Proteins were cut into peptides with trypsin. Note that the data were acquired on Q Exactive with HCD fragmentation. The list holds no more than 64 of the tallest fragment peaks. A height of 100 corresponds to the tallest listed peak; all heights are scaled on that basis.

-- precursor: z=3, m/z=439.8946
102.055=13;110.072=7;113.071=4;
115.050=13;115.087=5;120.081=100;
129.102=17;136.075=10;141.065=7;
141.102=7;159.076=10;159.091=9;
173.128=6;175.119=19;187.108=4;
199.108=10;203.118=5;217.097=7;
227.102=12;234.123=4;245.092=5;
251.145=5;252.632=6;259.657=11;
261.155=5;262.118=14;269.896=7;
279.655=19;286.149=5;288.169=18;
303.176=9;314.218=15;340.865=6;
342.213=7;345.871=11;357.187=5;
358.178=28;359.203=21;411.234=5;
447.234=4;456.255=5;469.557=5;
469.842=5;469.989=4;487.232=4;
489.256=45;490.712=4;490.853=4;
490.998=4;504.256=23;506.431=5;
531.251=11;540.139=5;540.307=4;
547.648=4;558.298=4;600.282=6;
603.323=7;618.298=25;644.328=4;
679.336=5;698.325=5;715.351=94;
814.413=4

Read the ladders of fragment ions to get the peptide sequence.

The 3+ precursor at m/z 439.8946 corresponds to a neutral mass of 1316.662 Da.

y series read C-terminus first; origin at water plus a proton (19.018):
y1 175.119: +156.101 = R
y2 303.176: +128.057 = Q
y3 489.256: +186.080 = W
y4 618.298: +129.042 = E
y5 715.351: +97.053 = P
y6 814.413: +99.062 = V
Delta (MH+ - last y): 503.26 = a stretch of undetermined residues

b ions, from the N-terminus, starting at a proton (1.007):
b2 262.118: +261.111 = a gap that fits F + N (order open)
b(n) 504.256: +242.138 = a gap that fits E + L/I, or K + N (order open)
b(n) 603.323: +99.067 = V

Combined: <gap 261.111><gap 242.138>VPEWQR. These steps give only the mass of each gap.

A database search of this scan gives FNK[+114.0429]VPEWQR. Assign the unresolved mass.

FN accounts for the 261.111 gap (calc. 261.111).
K[+114.0429] accounts for the 242.138 gap (calc. 242.138).
The peptide's calculated mass is 1316.663 Da.

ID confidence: very high, 99%
Assigned peaks: immonium E (102.055), immonium F (120.081), immonium W (159.091), y1 (175.119), internal PE-CO (199.108), internal PE (227.102), a2 (234.123), b2-NH3 (245.092), b3++ (252.632), b2 (262.118), y2-NH3 (286.149), y2 (303.176), internal K[+114.0429]V-CO (314.218), internal K[+114.0429]V (342.213), internal NK[+114.0429] (357.187), y5++ (358.178), internal NK[+114.0429]V (456.255), b3-NH3 (487.232), y3 (489.256), b3 (504.256), y4-H2O (600.282), b4 (603.323), y4 (618.298), y5-NH3 (698.325), y5 (715.351), y6 (814.413)